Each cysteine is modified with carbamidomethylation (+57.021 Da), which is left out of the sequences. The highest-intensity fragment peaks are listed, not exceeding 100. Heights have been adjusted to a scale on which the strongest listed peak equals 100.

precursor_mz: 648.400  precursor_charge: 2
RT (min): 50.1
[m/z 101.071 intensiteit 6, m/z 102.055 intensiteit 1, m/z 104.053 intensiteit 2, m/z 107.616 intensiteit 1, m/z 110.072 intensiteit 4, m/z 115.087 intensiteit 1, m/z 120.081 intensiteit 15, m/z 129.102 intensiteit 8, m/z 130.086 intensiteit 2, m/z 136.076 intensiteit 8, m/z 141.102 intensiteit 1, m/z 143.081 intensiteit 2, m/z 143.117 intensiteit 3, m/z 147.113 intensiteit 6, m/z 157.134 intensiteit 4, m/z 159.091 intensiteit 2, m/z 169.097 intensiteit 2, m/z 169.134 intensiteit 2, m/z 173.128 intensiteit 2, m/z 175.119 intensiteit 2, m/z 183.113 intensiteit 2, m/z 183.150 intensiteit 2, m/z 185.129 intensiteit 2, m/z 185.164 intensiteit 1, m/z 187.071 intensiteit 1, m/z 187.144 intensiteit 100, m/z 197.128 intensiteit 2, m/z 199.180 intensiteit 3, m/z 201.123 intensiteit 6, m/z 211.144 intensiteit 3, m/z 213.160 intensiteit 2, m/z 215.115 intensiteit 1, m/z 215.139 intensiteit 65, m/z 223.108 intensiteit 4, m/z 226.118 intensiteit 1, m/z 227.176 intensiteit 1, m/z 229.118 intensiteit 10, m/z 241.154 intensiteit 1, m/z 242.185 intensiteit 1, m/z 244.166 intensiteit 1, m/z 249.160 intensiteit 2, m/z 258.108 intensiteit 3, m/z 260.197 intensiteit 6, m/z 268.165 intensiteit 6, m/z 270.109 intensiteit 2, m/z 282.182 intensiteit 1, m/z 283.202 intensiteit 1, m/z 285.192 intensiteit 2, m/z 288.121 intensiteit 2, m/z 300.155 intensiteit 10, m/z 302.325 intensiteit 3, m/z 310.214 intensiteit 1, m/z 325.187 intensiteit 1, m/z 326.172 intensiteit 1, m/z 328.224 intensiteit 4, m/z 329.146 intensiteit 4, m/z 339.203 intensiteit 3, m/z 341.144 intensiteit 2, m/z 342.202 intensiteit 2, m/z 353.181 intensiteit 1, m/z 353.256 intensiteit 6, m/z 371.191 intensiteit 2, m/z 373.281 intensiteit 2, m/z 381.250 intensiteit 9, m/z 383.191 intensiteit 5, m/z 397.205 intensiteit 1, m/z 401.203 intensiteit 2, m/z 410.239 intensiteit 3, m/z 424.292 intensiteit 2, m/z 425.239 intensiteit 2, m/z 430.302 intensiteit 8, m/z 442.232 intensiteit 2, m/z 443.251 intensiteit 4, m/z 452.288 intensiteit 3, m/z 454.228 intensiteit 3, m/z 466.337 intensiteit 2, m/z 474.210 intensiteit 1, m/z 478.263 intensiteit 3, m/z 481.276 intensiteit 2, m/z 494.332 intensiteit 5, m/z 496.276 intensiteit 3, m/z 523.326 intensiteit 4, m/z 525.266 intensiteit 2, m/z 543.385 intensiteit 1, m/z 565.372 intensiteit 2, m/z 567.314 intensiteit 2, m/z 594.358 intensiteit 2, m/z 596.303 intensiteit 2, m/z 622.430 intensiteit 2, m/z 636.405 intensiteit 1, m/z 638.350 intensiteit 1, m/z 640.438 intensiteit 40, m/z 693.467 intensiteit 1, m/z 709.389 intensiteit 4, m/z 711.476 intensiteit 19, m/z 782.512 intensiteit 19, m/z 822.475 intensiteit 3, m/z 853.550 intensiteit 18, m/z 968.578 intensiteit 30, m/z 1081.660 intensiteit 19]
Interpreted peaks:
147.11: y1
260.20: y2
373.28: y3
430.30: y4
543.39: y5
640.44: y6
711.48: y7
782.51: y8
853.55: y9
968.58: y10
1081.66: y11
215.14: b2
328.22: b3
443.25: b4
129.10: y1-H2O
130.09: y1-NH3
242.19: y2-H2O
197.13: b2-H2O
310.21: b3-H2O
425.24: b4-H2O
496.28: b5-H2O
567.31: b6-H2O
638.35: b7-H2O
187.14: a2
115.09: internal AA-CO
141.10: internal AP-CO
143.08: internal AA
169.10: internal AP
183.15: internal PL-CO
187.07: internal DA
199.18: internal LL-CO
201.12: internal LD-CO
211.14: internal PL
227.18: internal LL
229.12: internal LD
258.11: internal DAA
268.17: internal PLG
282.18: internal APL
300.16: internal LDA
329.15: internal DAAA
339.20: internal APLG
342.20: internal LLD
371.19: internal LDAA
381.25: internal PLGI
494.33: internal PLGIL
Top hit: TLLDAAAPLGILK 99%
Modifications: none
Molecular formula: C60H106N14O17
Matched intensity: 76%
Bonds covered: 11 of 12
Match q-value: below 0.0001
Order not shown by the fragments: T1-L2

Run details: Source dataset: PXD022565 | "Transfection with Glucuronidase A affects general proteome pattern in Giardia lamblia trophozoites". The specimen is from Giardia duodenalis assemblage B. The sample: strain: WBC6; material: trophozoites; genotype: wild type (untransfected); medium: modified TYI-S-33. The enzyme used for digestion was trypsin. Tandem mass spectra were obtained on Q Exactive HF by means of HCD fragmentation.